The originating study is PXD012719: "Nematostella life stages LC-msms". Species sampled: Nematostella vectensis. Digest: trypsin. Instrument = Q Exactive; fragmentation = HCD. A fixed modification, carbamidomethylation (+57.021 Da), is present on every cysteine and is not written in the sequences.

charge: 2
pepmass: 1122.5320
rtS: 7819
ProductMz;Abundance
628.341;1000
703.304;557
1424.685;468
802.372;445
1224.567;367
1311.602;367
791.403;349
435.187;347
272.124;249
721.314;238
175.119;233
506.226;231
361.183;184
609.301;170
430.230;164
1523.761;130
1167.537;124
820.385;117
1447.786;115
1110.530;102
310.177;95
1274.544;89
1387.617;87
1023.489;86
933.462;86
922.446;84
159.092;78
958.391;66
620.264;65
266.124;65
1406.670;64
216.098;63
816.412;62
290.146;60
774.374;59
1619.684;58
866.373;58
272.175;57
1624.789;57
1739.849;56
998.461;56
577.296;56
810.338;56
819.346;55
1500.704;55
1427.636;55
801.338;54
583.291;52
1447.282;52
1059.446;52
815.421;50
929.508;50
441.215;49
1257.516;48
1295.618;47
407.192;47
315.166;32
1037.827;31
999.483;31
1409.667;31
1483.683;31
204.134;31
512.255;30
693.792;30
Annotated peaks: 175.119 [y1 +R] | 290.146 [y2 +D] | 361.183 [y3 +A] | 628.341 [y6 +PGI] | 791.403 [y7 +Y] | 922.446 [y8 +M] | 1023.489 [y9 +T] | 1110.530 [y10 +S] | 1167.537 [y11 +G] | 1224.567 [y12 +G] | 1311.602 [y13 +S] | 1424.685 [y14 +L] | 1523.761 [y15 +V] | 1624.789 [y16 +T] | 272.124 [b2 +(+43.01)-DL] | 435.187 [b3 +Y] | 506.226 [b4 +A] | 620.264 [b5 +N] | 721.314 [b6 +T] | 820.385 [b7 +V] | 933.462 [b8 +L] | 774.374 [y7-NH3] | 1406.670 [y14-H2O] | 703.304 [b6-H2O] | 802.372 [b7-H2O] | 407.192 [a3] | 216.098 [int(NT)] | 315.166 [int(NTV)]
Shortlist:
1. (+43.01)-DLYANTVLSGGSTMYPGIADR, 0.85
2. something unlisted, 0.15
PTMs: carbamylation on the N-terminus
Molecular formula: C96H150N26O34S
Precursor error: -1.5 ppm
Explained intensity: 74%
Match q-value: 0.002
Order taken from the database: D1-L2, P16-I18